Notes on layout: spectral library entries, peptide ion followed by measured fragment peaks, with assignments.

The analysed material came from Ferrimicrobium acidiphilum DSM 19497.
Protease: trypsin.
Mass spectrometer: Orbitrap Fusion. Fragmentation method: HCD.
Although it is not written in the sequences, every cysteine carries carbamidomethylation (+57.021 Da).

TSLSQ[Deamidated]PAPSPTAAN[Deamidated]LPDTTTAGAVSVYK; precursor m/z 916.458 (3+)
173.384	15	?
213.087	5	PD internal
284.159	6	b3-18
310.175	6	y2
314.136	6	SQ[Deamidated]P internal
456.207	6	PTAAN[Deamidated] internal
496.277	9	y4
500.236	12	b5-18
518.248	10	b5
595.346	8	y5
640.295	10	?
646.328	10	y13-18^2
655.337	45	y13^2
668.329	7	b7-18
686.339	11	b7
693.353	5	?
711.878	9	y14^2
723.405	29	y7
753.377	8	?
794.441	20	y8
808.387	16	?
870.424	9	b9
895.490	22	y9
921.472	11	?
939.981	5	?
996.537	15	y10
1031.523	13	y21^2
1068.527	6	b11
1097.577	14	y11
1115.568	16	y23^2
1139.558	7	b12
1212.612	10	y12
1291.671	5	?
1309.665	100	y13
1324.628	8	?
1325.626	22	b14
1420.707	8	b15-18
1422.717	6	?
1437.723	8	?
1438.717	32	b15
ID confidence: very likely, 95%

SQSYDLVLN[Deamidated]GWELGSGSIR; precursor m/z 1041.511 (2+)
216.097	10	b2
220.137	5	?
244.305	4	?
260.020	5	?
263.700	5	?
280.729	5	?
318.390	5	?
366.129	10	SYD internal
392.178	5	?
479.213	7	SYDL internal
576.312	8	y6
578.283	6	?
581.224	6	b5
607.278	6	?
620.059	5	?
676.296	6	b6-18
689.399	9	y7
694.310	5	b6
793.363	8	b7
888.480	6	?
1004.514	13	y9
1061.541	32	y10
1159.548	8	y11-17
1176.566	77	y11
1271.645	8	y12-18
1289.651	100	y12
1388.723	29	y13
1501.807	12	y14
1616.821	12	y15
1760.211	5	?
ID confidence: near certain, 99%